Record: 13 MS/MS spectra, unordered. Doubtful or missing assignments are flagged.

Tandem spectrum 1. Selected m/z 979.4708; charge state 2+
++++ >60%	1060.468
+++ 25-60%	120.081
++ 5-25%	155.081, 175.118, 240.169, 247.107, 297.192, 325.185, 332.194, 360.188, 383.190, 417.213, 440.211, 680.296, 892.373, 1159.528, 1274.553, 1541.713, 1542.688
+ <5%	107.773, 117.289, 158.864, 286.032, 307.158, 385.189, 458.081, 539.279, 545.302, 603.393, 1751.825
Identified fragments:
| m/z | ion |
|---|---|
| 120.08 | immonium F |
| 155.08 | internal GP |
| 175.12 | y1 |
| 247.11 | b2 |
| 325.19 | internal IGPG |
| 332.19 | a3 |
| 360.19 | b3 |
| 383.19 | internal PGID |
| 417.21 | b4 |
| 680.30 | y6 |
| 892.37 | y8 |
| 1060.47 | y10 |
| 1159.53 | y11 |
| 1274.55 | y12 |
| 1541.71 | y15 |
Best hit: (ac)-GFIGPGIDVPAPDMSTGER (0.99)
Chemical formula: C85H132N22O29S | Theoretical neutral mass: 1956.9251 Da | Precursor error: +1.0 ppm | Taxon: Homo sapiens | Neutral mass: 1956.927 Da | Order taken from the database: G1-F2, P5-I7, P10-A11, P12-D13, M14-E18

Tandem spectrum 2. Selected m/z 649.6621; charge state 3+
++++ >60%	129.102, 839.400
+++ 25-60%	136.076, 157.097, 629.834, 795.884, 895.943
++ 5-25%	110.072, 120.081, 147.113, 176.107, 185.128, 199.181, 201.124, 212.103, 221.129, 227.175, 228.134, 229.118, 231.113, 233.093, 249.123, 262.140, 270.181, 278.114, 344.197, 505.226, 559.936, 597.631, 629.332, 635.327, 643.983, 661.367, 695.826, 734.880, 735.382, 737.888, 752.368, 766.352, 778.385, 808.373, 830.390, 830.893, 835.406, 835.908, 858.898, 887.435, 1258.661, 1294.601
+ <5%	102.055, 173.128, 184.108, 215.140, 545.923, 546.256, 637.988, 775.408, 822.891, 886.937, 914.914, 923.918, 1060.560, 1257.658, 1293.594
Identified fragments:
| m/z | ion |
|---|---|
| 102.06 | immonium E |
| 129.10 | a1 |
| 147.11 | y1 |
| 157.10 | b1 |
| 173.13 | internal IS-CO |
| 201.12 | internal IS |
| 262.14 | y2 |
| 270.18 | b2 |
| 505.23 | y5 |
| 559.94 | y15^3 |
| 597.63 | y16^3 |
| 643.98 | prec-NH3^3 |
| 695.83 | y12^2 |
| 752.37 | y13^2 |
| 795.88 | y14^2 |
| 830.39 | y15-H2O^2 |
| 830.89 | y15-NH3^2 |
| 839.40 | y15^2 |
| 886.94 | y16-H2O^2 |
| 887.44 | y16-NH3^2 |
| 895.94 | y16^2 |
Best hit: (carb)-IISSIEQKEENKGGEDK (0.99)
Chemical formula: C80H135N23O33 | Theoretical neutral mass: 1945.9593 Da | Precursor error: +2.7 ppm | Taxon: Homo sapiens | Neutral mass: 1945.964 Da | Order taken from the database: E6-K12, G13-E15

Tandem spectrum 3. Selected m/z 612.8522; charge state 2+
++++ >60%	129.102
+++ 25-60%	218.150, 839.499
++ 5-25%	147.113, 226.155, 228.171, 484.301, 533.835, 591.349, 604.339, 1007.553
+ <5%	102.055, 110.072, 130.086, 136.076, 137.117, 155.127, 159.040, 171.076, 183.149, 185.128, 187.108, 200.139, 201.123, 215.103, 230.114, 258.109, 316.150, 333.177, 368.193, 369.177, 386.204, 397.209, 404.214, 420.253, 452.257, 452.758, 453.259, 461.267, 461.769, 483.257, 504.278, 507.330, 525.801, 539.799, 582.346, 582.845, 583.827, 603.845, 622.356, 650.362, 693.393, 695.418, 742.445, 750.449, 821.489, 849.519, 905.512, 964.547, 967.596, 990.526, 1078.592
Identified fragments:
| m/z | ion |
|---|---|
| 129.10 | y1-H2O |
| 130.09 | y1-NH3 |
| 147.11 | y1 |
| 159.04 | b1 |
| 185.13 | internal IA |
| 200.14 | y2-H2O |
| 201.12 | y2-NH3 |
| 218.15 | y2 |
| 226.16 | internal KP |
| 228.17 | internal VK |
| 230.11 | a2 |
| 258.11 | b2 |
| 316.15 | y3-NH3 |
| 333.18 | y3 |
| 368.19 | b3-H2O |
| 369.18 | b3-NH3 |
| 386.20 | b3 |
| 397.21 | internal PIAD |
| 404.21 | y4 |
| 420.25 | y8^2 |
| 483.26 | b4 |
| 484.30 | y9^2 |
| 504.28 | b9^2 |
| 507.33 | internal PKPIA |
| 533.84 | y10^2 |
| 539.80 | b10^2 |
| 603.85 | prec-H2O^2 |
| 604.34 | prec-NH3^2 |
| 622.36 | internal PKPIAD |
| 742.45 | y7 |
| 821.49 | b7 |
| 839.50 | y8 |
| 967.60 | y9 |
| 990.53 | b9-NH3 |
| 1007.55 | b9 |
| 1078.59 | b10 |
Best hit: (carb)-DVKPKPIADAK (0.99)
Chemical formula: C54H93N15O17 | Theoretical neutral mass: 1223.6874 Da | Precursor error: +2.0 ppm | Taxon: Homo sapiens | Neutral mass: 1223.690 Da | Order taken from the database: K5-I7

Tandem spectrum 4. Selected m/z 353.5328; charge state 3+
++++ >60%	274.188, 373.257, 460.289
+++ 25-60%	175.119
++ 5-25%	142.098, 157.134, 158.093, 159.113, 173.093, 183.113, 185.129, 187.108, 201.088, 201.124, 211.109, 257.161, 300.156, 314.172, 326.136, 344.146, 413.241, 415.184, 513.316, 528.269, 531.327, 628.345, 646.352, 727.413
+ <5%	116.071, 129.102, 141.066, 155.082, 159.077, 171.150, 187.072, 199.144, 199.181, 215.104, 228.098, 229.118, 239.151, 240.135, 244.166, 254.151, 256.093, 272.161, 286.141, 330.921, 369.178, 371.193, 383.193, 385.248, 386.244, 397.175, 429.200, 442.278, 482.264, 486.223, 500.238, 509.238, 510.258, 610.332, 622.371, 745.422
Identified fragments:
| m/z | ion |
|---|---|
| 141.07 | internal AS-H2O |
| 157.13 | a2 |
| 158.09 | y1-NH3 |
| 159.08 | internal AS |
| 159.11 | internal SV-CO |
| 171.15 | internal VV-CO |
| 173.09 | internal AE-CO |
| 175.12 | y1 |
| 185.13 | b2 |
| 187.07 | internal DA |
| 187.11 | internal SV |
| 199.14 | internal VV |
| 201.09 | internal AE |
| 201.12 | internal EV-CO |
| 211.11 | internal EV-H2O |
| 215.10 | internal VD |
| 229.12 | internal EV |
| 257.16 | y2-NH3 |
| 274.19 | y2 |
| 286.14 | internal VDA |
| 300.16 | internal AEV |
| 314.17 | b3 |
| 326.14 | internal EVD-H2O |
| 344.15 | internal EVD |
| 373.26 | y3 |
| 385.25 | a4 |
| 413.24 | b4 |
| 415.18 | internal AEVD |
| 442.28 | y4-H2O |
| 460.29 | y4 |
| 510.26 | b5-H2O |
| 513.32 | y5-H2O |
| 528.27 | b5 |
| 531.33 | y5 |
| 628.35 | y6-H2O |
| 646.35 | y6 |
| 727.41 | y7-H2O |
| 745.42 | y7 |
Best hit: IAEVDASVVR (0.99)
Chemical formula: C45H79N13O16 | Theoretical neutral mass: 1057.5768 Da | Precursor error: -0.2 ppm | Taxon: Homo sapiens | Neutral mass: 1057.577 Da | Order taken from the database: I1-A2

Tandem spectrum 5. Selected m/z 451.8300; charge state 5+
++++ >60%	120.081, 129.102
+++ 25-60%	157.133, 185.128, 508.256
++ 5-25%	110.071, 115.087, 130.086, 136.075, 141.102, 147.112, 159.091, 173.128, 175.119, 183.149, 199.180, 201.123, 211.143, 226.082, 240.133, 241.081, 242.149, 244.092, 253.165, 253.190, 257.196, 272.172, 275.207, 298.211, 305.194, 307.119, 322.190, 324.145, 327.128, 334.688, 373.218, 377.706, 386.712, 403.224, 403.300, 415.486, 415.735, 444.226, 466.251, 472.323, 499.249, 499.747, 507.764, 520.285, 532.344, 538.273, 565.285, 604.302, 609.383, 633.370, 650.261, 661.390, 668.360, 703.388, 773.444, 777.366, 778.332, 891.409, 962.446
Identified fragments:
| m/z | ion |
|---|---|
| 110.07 | immonium H |
| 120.08 | immonium F |
| 129.10 | y1-H2O |
| 130.09 | y1-NH3 |
| 147.11 | y1 |
| 157.13 | a2 |
| 159.09 | immonium W |
| 185.13 | b2 |
| 226.08 | internal NE-H2O |
| 242.15 | internal LQ |
| 244.09 | internal NE |
| 257.20 | y2-H2O |
| 275.21 | y2 |
| 298.21 | b3 |
| 322.19 | y5-H2O^2 |
| 324.15 | internal WH |
| 327.13 | internal PDN |
| 386.71 | y6-H2O^2 |
| 403.30 | y3 |
| 444.23 | y7-NH3^2 |
| 507.76 | y8-H2O^2 |
| 508.26 | y8-NH3^2 |
| 532.34 | y4 |
| 538.27 | b9^2 |
| 565.29 | internal LQWH |
| 661.39 | y5 |
Best hit: LALQWHPDNFQNEEEKKK at M+1 (0.90)
Chemical formula: C101H152N28O31 | Theoretical neutral mass: 2253.1178 Da | Taxon: Homo sapiens | Neutral mass: 2254.114 Da (M+1 peak) | Order taken from the database: L1-A2, Q4-N9, F10-E13

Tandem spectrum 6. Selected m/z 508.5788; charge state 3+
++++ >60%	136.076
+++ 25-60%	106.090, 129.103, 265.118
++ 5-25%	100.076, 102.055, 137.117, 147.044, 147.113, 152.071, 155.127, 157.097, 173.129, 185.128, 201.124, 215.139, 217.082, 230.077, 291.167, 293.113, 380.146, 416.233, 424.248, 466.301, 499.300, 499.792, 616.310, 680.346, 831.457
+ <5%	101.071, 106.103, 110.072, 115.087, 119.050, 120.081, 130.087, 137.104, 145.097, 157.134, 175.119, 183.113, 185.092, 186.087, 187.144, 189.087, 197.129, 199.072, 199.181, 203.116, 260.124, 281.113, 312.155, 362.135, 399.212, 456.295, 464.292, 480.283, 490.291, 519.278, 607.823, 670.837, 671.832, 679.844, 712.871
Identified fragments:
| m/z | ion |
|---|---|
| 102.06 | immonium E |
| 129.10 | y1-H2O |
| 130.09 | y1-NH3 |
| 147.11 | y1 |
| 291.17 | y3 |
| 416.23 | y8^2 |
| 519.28 | y5 |
| 679.84 | y13-H2O^2 |
| 680.35 | y13-H2O^2 iso1 |
| 831.46 | y8 |
Best hit: M(ox)ESLTDPSKLDSGK (0.90)
Chemical formula: C62H106N16O26S | Theoretical neutral mass: 1522.7185 Da | Precursor error: -2.6 ppm | Taxon: Homo sapiens | Neutral mass: 1522.715 Da | Order taken from the database: M1-D6, P7-K9, L10-D11, S12-G13

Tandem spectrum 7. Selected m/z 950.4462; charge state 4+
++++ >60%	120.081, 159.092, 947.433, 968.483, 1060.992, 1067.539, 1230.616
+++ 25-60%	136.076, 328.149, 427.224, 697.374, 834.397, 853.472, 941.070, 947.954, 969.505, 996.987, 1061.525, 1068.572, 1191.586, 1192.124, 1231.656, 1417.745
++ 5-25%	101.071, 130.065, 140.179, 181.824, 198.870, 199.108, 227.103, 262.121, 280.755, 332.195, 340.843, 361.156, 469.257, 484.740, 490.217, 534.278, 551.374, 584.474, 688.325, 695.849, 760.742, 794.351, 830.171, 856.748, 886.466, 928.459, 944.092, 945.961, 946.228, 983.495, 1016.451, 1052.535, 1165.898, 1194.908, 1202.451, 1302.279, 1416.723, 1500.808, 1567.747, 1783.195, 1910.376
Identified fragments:
| m/z | ion |
|---|---|
| 101.07 | immonium Q |
| 120.08 | immonium F |
| 136.08 | immonium Y |
| 159.09 | immonium W |
| 199.11 | b2 |
| 227.10 | internal PE |
| 262.12 | internal FN |
| 328.15 | b3 |
| 332.20 | y3 |
| 361.16 | internal VTC(cam) |
| 427.22 | b4 |
| 469.26 | y4 |
| 484.74 | y9^2 |
| 534.28 | y10^2 |
| 697.37 | y6 |
| 834.40 | b15^2 |
| 945.96 | prec-NH3^4 |
| 947.43 | b17^2 |
| 968.48 | y9 |
| 1060.99 | b19^2 |
| 1067.54 | y10 |
| 1230.62 | y11 |
Best hit: TPEVTC(cam)VVVDVSHEDPEVQFNWYVDGVEVHNAK at M+1 (0.45); or TPEVTC(cam)VVVDVSHEDPEVQFN(deam)WYVDGVEVHNAK (0.35); or TPEVTC(cam)VVVDVSHEDPEVQ(deam)FNWYVDGVEVHNAK (0.10)
Taxon: Homo sapiens | Neutral mass: 3797.756 Da (M+1 peak)

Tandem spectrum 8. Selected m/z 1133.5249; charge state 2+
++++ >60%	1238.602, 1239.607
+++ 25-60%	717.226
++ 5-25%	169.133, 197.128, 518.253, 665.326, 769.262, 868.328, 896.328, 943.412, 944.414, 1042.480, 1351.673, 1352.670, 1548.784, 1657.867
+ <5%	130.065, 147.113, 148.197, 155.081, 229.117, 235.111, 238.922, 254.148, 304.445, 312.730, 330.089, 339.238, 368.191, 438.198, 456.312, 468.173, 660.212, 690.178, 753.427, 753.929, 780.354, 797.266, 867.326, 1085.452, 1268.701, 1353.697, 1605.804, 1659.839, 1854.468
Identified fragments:
| m/z | ion |
|---|---|
| 147.11 | y1 |
Best hit: C(cam)WNDNGPAIPVVYDFGDAKK (0.60)
Neutral mass: 2265.035 Da

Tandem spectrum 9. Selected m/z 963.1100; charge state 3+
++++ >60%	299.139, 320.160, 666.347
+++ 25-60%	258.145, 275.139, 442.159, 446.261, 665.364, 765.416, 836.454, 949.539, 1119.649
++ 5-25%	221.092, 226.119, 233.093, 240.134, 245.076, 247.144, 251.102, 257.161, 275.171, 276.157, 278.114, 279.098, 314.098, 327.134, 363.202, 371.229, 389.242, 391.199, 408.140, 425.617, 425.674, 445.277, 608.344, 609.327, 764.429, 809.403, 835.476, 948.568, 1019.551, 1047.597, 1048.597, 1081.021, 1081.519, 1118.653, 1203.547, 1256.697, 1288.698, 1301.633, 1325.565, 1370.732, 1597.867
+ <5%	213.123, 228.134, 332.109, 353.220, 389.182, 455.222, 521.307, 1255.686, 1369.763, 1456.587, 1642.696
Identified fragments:
| m/z | ion |
|---|---|
| 228.13 | internal AVG |
| 258.15 | y2-H2O |
| 276.16 | y2 |
| 278.11 | internal GYG |
| 314.10 | internal DES-H2O |
| 320.16 | b3 |
| 332.11 | internal DES |
| 371.23 | y3-H2O |
| 389.24 | y3 |
| 391.20 | internal AVGY |
| 408.14 | internal YDE |
| 442.16 | internal YYD |
| 446.26 | y4 |
| 609.33 | y5 |
| 666.35 | y6 |
| 765.42 | y7 |
| 836.45 | y8 |
| 949.54 | y9 |
| 1048.60 | y10 |
| 1081.02 | y20^2 |
| 1081.52 | y20^2 iso1 |
| 1119.65 | y11 |
| 1256.70 | y12 |
| 1370.73 | y13 |
| 1597.87 | y15 |
Best hit: GVYYDESC(cam)NSDNLNHAVLAVGYGIQ(deam)K (0.99)
Chemical formula: C125H187N33O44S | Theoretical neutral mass: 2886.3130 Da | Precursor error: -1.7 ppm | Taxon: Homo sapiens | Neutral mass: 2886.308 Da | Order taken from the database: G1-Y3, Y4-E6, S7-D11, N12-L13, Q25-K26

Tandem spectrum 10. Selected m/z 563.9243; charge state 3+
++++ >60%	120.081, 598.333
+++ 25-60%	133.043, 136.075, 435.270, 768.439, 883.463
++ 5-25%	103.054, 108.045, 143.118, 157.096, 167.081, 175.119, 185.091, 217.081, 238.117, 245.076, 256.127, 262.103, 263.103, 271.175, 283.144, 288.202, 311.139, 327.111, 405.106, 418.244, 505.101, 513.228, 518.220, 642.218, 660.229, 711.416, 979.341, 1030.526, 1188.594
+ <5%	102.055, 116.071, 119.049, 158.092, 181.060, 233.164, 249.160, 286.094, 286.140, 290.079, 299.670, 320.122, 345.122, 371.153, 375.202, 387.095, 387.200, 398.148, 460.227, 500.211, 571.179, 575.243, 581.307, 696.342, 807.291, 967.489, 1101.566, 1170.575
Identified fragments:
| m/z | ion |
|---|---|
| 102.06 | immonium E |
| 120.08 | immonium F |
| 133.04 | immonium C(cam) |
| 136.08 | immonium Y |
| 157.10 | internal PS-CO |
| 158.09 | y1-NH3 |
| 167.08 | internal PS-H2O |
| 175.12 | y1 |
| 185.09 | internal PS |
| 217.08 | a2 |
| 238.12 | internal PSA-H2O |
| 245.08 | b2 |
| 256.13 | internal PSA |
| 263.10 | internal FD |
| 271.18 | y2-NH3 |
| 283.14 | internal YF-CO |
| 286.14 | internal DGL |
| 288.20 | y2 |
| 290.08 | internal EC(cam) |
| 299.67 | y4^2 |
| 311.14 | internal YF |
| 320.12 | internal FDG |
| 327.11 | internal C(cam)PS-H2O |
| 345.12 | internal C(cam)PS |
| 387.10 | b3-H2O |
| 405.11 | b3 |
| 418.24 | y3-NH3 |
| 435.27 | y3 |
| 518.22 | internal PSAFD |
| 571.18 | b5-H2O |
| 575.24 | internal PSAFDG |
| 581.31 | y4-NH3 |
| 598.33 | y4 |
| 642.22 | b6-H2O |
| 660.23 | b6 |
| 711.42 | y5 |
| 768.44 | y6 |
| 807.29 | b7 |
| 883.46 | y7 |
| 979.34 | b9 |
| 1030.53 | y8 |
| 1101.57 | y9 |
| 1188.59 | y10 |
Best hit: DEC(cam)PSAFDGLYFLR (0.99)
Chemical formula: C76H108N18O24S | Theoretical neutral mass: 1688.7505 Da | Precursor error: +0.4 ppm | Taxon: Homo sapiens | Neutral mass: 1688.751 Da | Order taken from the database: D1-E2

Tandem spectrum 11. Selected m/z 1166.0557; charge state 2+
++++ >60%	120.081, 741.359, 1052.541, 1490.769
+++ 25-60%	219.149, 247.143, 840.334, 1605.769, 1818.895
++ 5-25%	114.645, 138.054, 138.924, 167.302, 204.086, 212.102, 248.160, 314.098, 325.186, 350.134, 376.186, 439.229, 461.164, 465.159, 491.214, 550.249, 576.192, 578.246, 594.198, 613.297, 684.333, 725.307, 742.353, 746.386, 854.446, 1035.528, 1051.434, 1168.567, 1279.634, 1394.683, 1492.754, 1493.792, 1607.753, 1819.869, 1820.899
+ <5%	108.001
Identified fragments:
| m/z | ion |
|---|---|
| 120.08 | immonium F |
| 212.10 | internal PN |
| 219.15 | a2 |
| 247.14 | b2 |
| 248.16 | y2 |
| 325.19 | internal PNI |
| 350.13 | internal DSF |
| 376.19 | b3 |
| 439.23 | internal PNIN |
| 465.16 | internal DSFD |
| 491.21 | b4 |
| 550.25 | a5 |
| 578.25 | b5 |
| 613.30 | y5 |
| 684.33 | y6 |
| 725.31 | b6 |
| 741.36 | y7 |
| 840.33 | b7 |
| 854.45 | y8 |
| 1035.53 | y10-NH3 |
| 1051.43 | b9 |
| 1052.54 | y10 |
| 1490.77 | y14 |
| 1605.77 | y15 |
Best hit: FVEDSFDPNINPTIGASFMTK at M+1 (0.90)
Chemical formula: C105H156N24O34S | Theoretical neutral mass: 2329.0936 Da | Taxon: Homo sapiens | Neutral mass: 2330.097 Da (M+1 peak) | Order taken from the database: F1-V2, P8-N9, I10-N11, P12-T13, S17-M19, T20-K21

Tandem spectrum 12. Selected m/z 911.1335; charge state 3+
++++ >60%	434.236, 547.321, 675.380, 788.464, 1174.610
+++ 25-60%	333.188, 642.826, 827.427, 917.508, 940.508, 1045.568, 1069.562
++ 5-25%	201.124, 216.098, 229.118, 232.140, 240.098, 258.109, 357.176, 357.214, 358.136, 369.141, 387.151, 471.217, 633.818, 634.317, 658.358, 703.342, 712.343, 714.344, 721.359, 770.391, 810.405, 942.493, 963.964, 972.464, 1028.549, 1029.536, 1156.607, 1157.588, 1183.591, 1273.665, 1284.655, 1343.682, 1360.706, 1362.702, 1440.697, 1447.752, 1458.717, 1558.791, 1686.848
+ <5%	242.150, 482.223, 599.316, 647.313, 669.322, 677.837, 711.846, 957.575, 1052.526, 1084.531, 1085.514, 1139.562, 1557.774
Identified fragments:
| m/z | ion |
|---|---|
| 201.12 | internal EV-CO |
| 216.10 | internal NT |
| 229.12 | internal EV |
| 232.14 | y2 |
| 240.10 | internal EQ-H2O |
| 242.15 | internal LQ |
| 258.11 | internal EQ |
| 333.19 | y3 |
| 357.18 | internal QDI |
| 357.21 | b3 |
| 358.14 | internal NQD |
| 369.14 | internal EQE-H2O |
| 387.15 | internal EQE |
| 434.24 | y4 |
| 471.22 | internal EVNQ |
| 547.32 | y5 |
| 599.32 | b5 |
| 633.82 | b11-H2O^2 |
| 634.32 | b11-NH3^2 |
| 642.83 | b11^2 |
| 658.36 | y6-NH3 |
| 675.38 | y6 |
| 677.84 | b12-NH3^2 |
| 714.34 | b6 |
| 770.39 | b14-H2O^2 |
| 788.46 | y7 |
| 810.41 | b7-NH3 |
| 827.43 | b7 |
| 917.51 | y8 |
| 940.51 | b8 |
| 972.46 | b17^2 |
| 1028.55 | y9-NH3 |
| 1045.57 | y9 |
| 1052.53 | b9-NH3 |
| 1069.56 | b9 |
| 1084.53 | b19-NH3^2 |
| 1156.61 | y10-H2O |
| 1157.59 | y10-NH3 |
| 1174.61 | y10 |
| 1183.59 | b10 |
| 1273.67 | y11 |
| 1284.66 | b11 |
| 1343.68 | y12-NH3 |
| 1360.71 | y12 |
| 1440.70 | b13-H2O |
| 1447.75 | y13 |
| 1458.72 | b13 |
| 1557.77 | b14 |
Best hit: KEVNQDILENTSSVEQELQITTGR (0.99)
Chemical formula: C113H191N33O45 | Theoretical neutral mass: 2730.3672 Da | Precursor error: +4.2 ppm | Taxon: Homo sapiens | Neutral mass: 2730.379 Da | Order taken from the database: K1-V3, N4-Q5, G23-R24

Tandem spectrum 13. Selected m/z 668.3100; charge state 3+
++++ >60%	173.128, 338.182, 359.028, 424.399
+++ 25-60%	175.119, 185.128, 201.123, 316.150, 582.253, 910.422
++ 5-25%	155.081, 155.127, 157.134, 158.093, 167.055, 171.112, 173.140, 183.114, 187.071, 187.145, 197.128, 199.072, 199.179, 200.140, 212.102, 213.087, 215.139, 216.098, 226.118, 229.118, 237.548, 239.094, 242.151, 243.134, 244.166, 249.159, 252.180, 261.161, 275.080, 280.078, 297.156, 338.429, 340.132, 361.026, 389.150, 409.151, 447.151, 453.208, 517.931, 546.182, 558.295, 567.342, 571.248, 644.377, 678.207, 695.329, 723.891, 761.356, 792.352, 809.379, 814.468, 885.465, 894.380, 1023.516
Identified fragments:
| m/z | ion |
|---|---|
| 158.09 | y1-NH3 |
| 173.13 | a2 |
| 175.12 | y1 |
| 183.11 | b2-H2O |
| 187.15 | internal IT-CO |
| 197.13 | internal IT-H2O |
| 201.12 | b2 |
| 215.14 | internal IT |
| 216.10 | internal TN |
| 229.12 | internal LD |
| 243.13 | internal EI |
| 261.16 | internal LF |
| 275.08 | internal NC(cam) |
| 316.15 | b3 |
| 338.18 | y2 |
| 453.21 | y3 |
| 558.30 | b5-H2O |
| 582.25 | y4 |
| 695.33 | y5 |
| 792.35 | y6-NH3 |
| 809.38 | y6 |
| 910.42 | y7 |
| 1023.52 | y8 |
Best hit: SLDLFNC(cam)EITNLEDYR at M+1 (0.55); or SLDLFN(deam)C(cam)EITNLEDYR (0.35)
The extra dalton could be deamidation or an isotope peak.
Taxon: Homo sapiens | Neutral mass: 2001.908 Da (M+1 peak)

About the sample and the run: The biological source of the sample is Homo sapiens. The protease here was trypsin. Fragment ions were generated by HCD.